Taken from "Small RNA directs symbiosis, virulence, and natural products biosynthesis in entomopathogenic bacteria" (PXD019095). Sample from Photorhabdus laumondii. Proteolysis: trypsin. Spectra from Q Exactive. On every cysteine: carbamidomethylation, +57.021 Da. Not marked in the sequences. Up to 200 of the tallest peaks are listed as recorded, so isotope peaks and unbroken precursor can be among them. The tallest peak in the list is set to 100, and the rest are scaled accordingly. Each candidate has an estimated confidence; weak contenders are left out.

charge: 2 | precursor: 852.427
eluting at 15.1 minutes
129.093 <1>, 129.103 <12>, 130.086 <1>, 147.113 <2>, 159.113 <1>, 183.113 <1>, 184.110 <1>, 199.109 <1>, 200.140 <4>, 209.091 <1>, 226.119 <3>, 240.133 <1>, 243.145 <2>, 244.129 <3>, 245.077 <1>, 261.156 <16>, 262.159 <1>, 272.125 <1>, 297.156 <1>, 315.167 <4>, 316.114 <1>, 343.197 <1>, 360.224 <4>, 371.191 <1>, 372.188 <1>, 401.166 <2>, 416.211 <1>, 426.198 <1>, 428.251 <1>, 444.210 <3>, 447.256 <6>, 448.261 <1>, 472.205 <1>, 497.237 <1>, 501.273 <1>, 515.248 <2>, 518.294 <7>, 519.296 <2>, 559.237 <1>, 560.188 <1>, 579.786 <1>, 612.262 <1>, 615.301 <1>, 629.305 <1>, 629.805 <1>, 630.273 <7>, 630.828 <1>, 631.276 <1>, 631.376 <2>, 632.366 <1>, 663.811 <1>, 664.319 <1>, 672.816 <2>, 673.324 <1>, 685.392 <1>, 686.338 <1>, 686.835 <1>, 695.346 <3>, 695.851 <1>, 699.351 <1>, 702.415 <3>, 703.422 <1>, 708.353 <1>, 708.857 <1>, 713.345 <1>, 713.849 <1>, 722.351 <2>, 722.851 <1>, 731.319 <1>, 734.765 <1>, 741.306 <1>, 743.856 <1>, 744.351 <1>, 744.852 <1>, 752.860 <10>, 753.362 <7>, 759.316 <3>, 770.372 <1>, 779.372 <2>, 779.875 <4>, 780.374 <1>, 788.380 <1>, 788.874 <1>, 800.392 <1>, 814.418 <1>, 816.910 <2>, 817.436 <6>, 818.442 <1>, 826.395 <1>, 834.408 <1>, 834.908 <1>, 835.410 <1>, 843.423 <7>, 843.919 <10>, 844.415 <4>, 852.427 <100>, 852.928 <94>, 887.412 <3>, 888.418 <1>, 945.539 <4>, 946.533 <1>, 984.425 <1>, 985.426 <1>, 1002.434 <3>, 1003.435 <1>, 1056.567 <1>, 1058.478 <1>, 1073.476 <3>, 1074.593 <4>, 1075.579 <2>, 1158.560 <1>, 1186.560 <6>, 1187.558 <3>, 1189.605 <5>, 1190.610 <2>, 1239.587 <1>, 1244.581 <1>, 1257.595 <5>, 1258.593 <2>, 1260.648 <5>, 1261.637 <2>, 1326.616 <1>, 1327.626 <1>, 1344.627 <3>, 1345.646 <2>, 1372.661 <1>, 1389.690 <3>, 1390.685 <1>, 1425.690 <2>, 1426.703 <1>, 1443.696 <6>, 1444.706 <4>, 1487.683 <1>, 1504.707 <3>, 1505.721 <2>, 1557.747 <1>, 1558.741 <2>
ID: AKDEADEKDAIASVNK, 0.99
Modifications: none | Theoretical neutral mass: 1702.8374 Da | Bond coverage: 15 of 15 | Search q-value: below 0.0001 | Source protein: 30S ribosomal protein S1 (rpsA, A0A6L9JGS6) | Protein positions: 521-536 | Organism: Photorhabdus laumondii
Peak annotations:
129.103 y1-H2O
130.086 y1-NH3
147.113 y1
183.113 b2-NH3
200.140 b2
243.145 y2-H2O
244.129 y2-NH3
245.077 internal DE
261.156 y2
262.159 y2 isotope
297.156 b3-H2O
315.167 b3
316.114 internal DEA
343.197 y3-NH3
360.224 y3
371.191 internal DAIA
372.188 internal ASVN
416.211 a4
426.198 b4-H2O
428.251 internal KDAI
444.210 b4
447.256 y4
448.261 y4 isotope
497.237 b5-H2O
501.273 y5-NH3
515.248 b5
518.294 y5
519.296 y5 isotope
612.262 b6-H2O
629.305 b12^2
629.805 b12^2 isotope
630.273 b6
630.828 y12^2
631.276 b6 isotope
631.376 y6
663.811 b13-H2O^2
664.319 b13-H2O^2 isotope
672.816 b13^2
673.324 b13^2 isotope
685.392 y7-NH3
686.338 y13-H2O^2
686.835 y13-NH3^2
695.346 y13^2
695.851 y13^2 isotope
702.415 y7
703.422 y7 isotope
713.345 b14-H2O^2
713.849 b14-H2O^2 isotope
722.351 b14^2
722.851 b14^2 isotope
731.319 a7
741.306 b7-H2O
743.856 y14-H2O^2
744.351 y14-NH3^2
744.852 y14-NH3^2 isotope
752.860 y14^2
753.362 y14^2 isotope
759.316 b7
770.372 b15-H2O^2
779.372 b15^2
779.875 b15^2 isotope
780.374 b15^2 2nd isotope
816.910 y15^2
817.436 y8
818.442 y8 isotope
843.423 precursor-H2O^2
843.919 precursor-NH3^2
844.415 precursor-NH3^2 isotope
852.427 precursor^2
852.928 precursor^2 isotope
887.412 b8
888.418 b8 isotope
945.539 y9
946.533 y9 isotope
984.425 b9-H2O
985.426 b9-H2O isotope
1002.434 b9
1003.435 b9 isotope
1056.567 y10-H2O
1073.476 b10
1158.560 a11
1186.560 b11
1187.558 b11 isotope
1189.605 y11
1190.610 y11 isotope
1239.587 b12-H2O
1257.595 b12
1258.593 b12 isotope
1260.648 y12
1261.637 y12 isotope
1326.616 b13-H2O
1327.626 b13-H2O isotope
1344.627 b13
1345.646 b13 isotope
1372.661 y13-NH3
1389.690 y13
1390.685 y13 isotope
1425.690 b14-H2O
1426.703 b14-H2O isotope
1443.696 b14
1444.706 b14 isotope
1487.683 y14-NH3
1504.707 y14
1505.721 y14 isotope
1557.747 b15